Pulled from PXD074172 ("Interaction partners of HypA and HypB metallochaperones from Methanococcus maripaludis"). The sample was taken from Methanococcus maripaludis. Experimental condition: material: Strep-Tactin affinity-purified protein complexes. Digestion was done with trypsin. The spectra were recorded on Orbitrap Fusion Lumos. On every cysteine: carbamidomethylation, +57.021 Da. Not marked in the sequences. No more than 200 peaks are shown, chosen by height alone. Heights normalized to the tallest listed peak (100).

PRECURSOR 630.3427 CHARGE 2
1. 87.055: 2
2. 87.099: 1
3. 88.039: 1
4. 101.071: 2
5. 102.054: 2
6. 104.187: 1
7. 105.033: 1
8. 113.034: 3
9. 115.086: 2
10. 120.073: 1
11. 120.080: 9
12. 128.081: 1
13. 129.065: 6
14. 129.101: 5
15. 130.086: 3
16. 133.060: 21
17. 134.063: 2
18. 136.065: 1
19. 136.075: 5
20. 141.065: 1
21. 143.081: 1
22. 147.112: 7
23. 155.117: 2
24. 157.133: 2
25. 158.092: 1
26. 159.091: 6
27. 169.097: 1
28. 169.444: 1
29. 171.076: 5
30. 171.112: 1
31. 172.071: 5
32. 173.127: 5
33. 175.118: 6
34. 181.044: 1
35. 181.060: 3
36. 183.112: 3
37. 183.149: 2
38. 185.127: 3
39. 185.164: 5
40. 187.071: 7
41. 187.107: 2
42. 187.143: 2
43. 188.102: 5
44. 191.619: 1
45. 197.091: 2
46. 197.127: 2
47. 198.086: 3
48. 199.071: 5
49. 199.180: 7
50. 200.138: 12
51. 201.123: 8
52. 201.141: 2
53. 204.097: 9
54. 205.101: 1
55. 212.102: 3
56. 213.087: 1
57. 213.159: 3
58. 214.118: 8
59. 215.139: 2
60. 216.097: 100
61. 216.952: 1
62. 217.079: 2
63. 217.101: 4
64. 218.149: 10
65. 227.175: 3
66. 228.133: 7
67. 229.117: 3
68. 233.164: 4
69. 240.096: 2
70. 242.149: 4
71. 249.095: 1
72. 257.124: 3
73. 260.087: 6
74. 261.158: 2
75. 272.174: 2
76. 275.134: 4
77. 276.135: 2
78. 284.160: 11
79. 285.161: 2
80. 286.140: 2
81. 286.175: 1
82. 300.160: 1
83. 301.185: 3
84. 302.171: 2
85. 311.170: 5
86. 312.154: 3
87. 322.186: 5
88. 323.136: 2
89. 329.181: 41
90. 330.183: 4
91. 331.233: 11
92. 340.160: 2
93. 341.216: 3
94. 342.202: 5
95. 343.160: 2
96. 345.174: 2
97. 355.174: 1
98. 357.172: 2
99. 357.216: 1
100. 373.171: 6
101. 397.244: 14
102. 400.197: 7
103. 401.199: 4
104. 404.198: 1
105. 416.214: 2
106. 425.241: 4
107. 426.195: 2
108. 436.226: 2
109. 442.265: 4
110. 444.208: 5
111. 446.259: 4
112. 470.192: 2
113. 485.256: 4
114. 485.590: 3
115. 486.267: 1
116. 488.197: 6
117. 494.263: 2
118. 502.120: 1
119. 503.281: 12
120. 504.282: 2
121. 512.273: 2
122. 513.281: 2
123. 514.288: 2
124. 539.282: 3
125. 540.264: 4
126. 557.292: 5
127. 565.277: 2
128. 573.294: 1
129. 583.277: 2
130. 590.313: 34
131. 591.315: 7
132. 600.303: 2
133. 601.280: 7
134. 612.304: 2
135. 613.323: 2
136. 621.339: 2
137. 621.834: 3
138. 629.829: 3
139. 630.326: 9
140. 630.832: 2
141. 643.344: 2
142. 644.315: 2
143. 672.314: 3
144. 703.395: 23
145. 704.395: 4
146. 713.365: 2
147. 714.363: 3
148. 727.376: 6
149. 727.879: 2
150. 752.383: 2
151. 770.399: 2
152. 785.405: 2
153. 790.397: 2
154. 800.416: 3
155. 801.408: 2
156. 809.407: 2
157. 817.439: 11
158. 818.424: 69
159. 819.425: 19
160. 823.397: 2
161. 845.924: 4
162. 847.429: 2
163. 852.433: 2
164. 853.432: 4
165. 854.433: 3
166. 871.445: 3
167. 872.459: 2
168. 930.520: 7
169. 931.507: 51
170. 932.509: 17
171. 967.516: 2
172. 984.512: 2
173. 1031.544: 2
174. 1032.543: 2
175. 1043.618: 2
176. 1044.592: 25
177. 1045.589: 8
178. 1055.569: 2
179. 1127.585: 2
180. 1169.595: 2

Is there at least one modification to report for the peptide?
Yes, the peptide carries deamidation on N5.

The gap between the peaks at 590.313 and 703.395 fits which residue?
The interval measures 113.082 and matches leucine or isoleucine (L/I), residue mass 113.084.

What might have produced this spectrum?
TNLLN[+0.9840]ISGDLAK
Conf.: very strong, 99%
Alternatives: none in contention

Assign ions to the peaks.
* 216.097 = b2
* 818.424 = y8
* 931.507 = y9
* 329.181 = b3
* 590.313 = y6
* 1044.592 = y10
* 703.395 = y7
* 819.425 = y8 M+1
* 932.509 = y9 M+1
* 200.138 = y2-H2O
* 503.281 = y5
* 331.233 = y3
* 218.149 = y2
* 1045.589 = y10 M+1
* 201.123 = y2-NH3
* 147.112 = y1
* 591.315 = y6 M+1
* 199.180 = internal-LL-CO
* 228.133 = internal-NL
* 373.171 = internal-N[+0.9840]ISG
* 260.087 = internal-SGD
* 129.101 = y1-H2O
* 342.202 = internal-LLN[+0.9840]
* 311.170 = b3-H2O
* 557.292 = b5
* 199.071 = b2-NH3
* 188.102 = a2
* 217.101 = b2 M+1
* 704.395 = y7 M+1
* 446.259 = y4
* 442.265 = b4
* 425.241 = b4-NH3
* 330.183 = b3 M+1
* 540.264 = b5-NH3
* 800.416 = y8-H2O
* 621.834 = precursor-NH3^2+
* 227.175 = internal-LL
* 198.086 = b2-H2O
* 312.154 = b3-NH3
* 185.127 = internal-LA
* 301.185 = a3
* 130.086 = y1-NH3
* 539.282 = b5-H2O
* 229.117 = internal-LN[+0.9840]
* 341.216 = internal-NLL
* 201.141 = y2-H2O M+1
* 621.339 = precursor-H2O^2+
* 514.288 = y10-NH3^2+
* 286.140 = internal-GDL
* 504.282 = y5 M+1
* 157.133 = internal-LA-CO
* 87.055 = immonium N
* 88.039 = immonium D

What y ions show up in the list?
y1, y2, y3, y4, y5, y6, y7, y8, y9 and y10.

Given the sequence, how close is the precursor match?
theoretical_mz=630.3457; error=-4.8 ppm.